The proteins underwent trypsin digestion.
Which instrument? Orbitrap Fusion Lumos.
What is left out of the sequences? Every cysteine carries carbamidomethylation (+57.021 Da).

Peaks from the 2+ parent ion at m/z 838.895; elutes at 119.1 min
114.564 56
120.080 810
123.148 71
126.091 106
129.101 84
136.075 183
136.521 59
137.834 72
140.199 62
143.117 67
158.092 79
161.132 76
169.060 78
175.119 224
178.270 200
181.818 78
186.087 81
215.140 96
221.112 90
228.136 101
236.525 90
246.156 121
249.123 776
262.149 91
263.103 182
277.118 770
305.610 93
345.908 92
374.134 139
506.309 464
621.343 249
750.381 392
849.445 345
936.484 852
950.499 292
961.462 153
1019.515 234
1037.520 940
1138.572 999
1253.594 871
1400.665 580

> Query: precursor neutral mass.
The value is 1675.775 Da, the product of (m/z − 1.00728) and 2.

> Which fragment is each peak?
175.119 y1
246.156 y2
506.309 y4
621.343 y5
750.381 y6
849.445 y7
936.484 y8
1037.520 y9
1138.572 y10
1253.594 y11
1400.665 y12
277.118 b2
158.092 y1-17
1019.515 y9-18
249.123 a2
263.103 internal FD
120.080 F immonium

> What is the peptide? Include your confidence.
- FEFDTTSVEDFIAR - 0.99